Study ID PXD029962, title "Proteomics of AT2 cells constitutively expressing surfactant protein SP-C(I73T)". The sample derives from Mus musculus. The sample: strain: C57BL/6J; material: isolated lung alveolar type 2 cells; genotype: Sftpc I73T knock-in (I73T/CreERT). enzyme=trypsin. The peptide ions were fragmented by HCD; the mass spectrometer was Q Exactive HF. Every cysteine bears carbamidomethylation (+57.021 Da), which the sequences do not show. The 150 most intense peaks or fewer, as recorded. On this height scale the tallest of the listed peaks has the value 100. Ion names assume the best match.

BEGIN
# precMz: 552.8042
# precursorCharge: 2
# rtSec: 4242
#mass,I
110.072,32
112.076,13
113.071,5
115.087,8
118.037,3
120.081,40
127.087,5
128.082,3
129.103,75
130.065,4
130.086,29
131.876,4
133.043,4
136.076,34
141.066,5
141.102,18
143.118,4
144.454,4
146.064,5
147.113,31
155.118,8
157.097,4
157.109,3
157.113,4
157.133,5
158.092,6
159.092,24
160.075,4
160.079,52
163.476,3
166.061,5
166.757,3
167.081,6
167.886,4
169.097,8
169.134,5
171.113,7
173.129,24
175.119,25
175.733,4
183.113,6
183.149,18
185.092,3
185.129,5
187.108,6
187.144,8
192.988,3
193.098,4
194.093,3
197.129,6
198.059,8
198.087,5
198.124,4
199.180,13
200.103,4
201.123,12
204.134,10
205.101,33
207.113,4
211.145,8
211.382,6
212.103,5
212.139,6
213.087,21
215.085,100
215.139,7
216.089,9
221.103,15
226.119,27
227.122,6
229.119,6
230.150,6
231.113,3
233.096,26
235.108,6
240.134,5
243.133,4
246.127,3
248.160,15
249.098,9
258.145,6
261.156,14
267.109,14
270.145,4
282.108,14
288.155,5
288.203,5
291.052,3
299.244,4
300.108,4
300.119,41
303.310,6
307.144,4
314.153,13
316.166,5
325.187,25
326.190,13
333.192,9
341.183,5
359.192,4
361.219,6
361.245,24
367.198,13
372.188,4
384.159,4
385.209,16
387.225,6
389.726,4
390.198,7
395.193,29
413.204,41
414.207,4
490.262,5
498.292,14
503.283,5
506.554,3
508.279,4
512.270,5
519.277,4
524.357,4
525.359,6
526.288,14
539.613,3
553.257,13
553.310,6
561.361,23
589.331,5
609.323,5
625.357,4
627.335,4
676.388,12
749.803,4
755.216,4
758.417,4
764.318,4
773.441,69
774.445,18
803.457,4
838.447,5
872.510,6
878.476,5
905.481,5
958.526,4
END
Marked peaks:
147.113,y1
248.160,y2
361.245,y3
561.361,y5
676.388,y6
773.441,y7
387.225,y7++
872.510,y8
233.096,b2
129.103,y1-H2O
130.086,y1-NH3
230.150,y2-H2O
215.085,b2-H2O
314.153,b3-H2O
205.101,a2
282.108,internal PDS-H2O
300.119,internal PDS
413.204,internal TVPD
526.288,internal PDSII
627.335,internal PDSIIT
216.089,b2-H2O iso1
414.207,internal TVPD iso1
774.445,y7 iso1
Proposed peptide: MTVPDSIITK (high)
Modified residues: none; Molecular formula: C48H85N11O16S; Intensity explained: 38%; Backbone bonds with an ion: 7 of 9; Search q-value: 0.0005; From protein: Adenylate kinase 8 (Ak8, Q32M07); Position in protein: 325-334; Protein's organism: Mus musculus